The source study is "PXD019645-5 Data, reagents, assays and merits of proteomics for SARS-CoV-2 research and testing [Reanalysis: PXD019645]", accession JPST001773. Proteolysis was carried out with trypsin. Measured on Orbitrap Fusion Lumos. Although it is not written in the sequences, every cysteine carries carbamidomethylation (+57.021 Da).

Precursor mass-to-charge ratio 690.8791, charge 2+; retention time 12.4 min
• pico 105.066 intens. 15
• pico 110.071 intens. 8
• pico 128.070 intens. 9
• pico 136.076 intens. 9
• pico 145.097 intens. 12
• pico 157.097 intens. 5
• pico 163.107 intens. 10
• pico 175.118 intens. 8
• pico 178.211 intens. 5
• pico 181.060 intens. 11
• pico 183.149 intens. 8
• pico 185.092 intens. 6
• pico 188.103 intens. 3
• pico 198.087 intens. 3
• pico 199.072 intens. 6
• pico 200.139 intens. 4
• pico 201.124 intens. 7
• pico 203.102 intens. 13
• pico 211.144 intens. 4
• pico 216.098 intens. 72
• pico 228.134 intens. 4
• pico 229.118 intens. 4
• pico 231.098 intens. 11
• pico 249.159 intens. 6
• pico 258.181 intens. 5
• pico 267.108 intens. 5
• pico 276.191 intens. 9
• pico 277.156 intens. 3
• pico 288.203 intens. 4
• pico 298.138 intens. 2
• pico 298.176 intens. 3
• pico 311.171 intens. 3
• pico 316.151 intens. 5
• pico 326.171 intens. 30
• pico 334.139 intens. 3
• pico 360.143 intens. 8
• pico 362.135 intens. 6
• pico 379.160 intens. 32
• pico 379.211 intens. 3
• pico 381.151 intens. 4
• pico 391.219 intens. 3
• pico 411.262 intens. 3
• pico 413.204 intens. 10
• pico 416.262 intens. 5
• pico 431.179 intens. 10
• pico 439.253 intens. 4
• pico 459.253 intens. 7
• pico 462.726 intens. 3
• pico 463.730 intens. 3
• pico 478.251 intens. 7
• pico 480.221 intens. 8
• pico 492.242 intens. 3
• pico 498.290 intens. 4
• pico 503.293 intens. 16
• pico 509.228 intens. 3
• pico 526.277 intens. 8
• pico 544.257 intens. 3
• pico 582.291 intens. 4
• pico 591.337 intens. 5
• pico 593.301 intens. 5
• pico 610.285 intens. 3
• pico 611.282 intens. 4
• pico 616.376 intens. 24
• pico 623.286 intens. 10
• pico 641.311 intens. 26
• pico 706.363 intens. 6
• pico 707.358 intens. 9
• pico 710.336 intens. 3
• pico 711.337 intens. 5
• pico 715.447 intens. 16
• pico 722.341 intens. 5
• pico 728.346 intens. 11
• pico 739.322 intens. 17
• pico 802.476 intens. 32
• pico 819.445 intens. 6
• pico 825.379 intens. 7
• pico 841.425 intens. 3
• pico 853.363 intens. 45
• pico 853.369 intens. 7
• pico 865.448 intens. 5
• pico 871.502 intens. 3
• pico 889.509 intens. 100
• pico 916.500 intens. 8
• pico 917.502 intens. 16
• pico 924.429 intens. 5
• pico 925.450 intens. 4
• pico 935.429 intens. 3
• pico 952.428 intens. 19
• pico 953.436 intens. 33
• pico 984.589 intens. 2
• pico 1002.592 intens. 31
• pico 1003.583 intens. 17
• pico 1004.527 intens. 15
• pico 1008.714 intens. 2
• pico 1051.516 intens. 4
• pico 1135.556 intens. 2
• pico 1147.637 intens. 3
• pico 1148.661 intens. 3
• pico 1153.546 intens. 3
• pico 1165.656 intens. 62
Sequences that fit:
#1 SQYLSSVLSQIR (prob. 99%)
PTMs: none; Precursor error: +2.0 ppm; Share of listed intensity explained: 43%; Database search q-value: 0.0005; Observed mass: 1379.744 Da; Order taken from the database: S1-Q2
Fragment annotation:
- 175.118: y1
- 288.203: y2
- 416.262: y3
- 503.293: y4
- 616.376: y5
- 715.447: y6
- 802.476: y7
- 889.509: y8
- 1002.592: y9
- 1165.656: y10
- 216.098: b2
- 379.160: b3
- 492.242: b4
- 871.502: y8-H2O
- 984.589: y9-H2O
- 1147.637: y10-H2O
- 198.087: b2-H2O
- 199.072: b2-NH3
- 362.135: b3-NH3
- 188.103: a2
- 201.124: internal-LS
- 249.159: internal-YL-CO
- 277.156: internal-YL
- 136.076: imm Y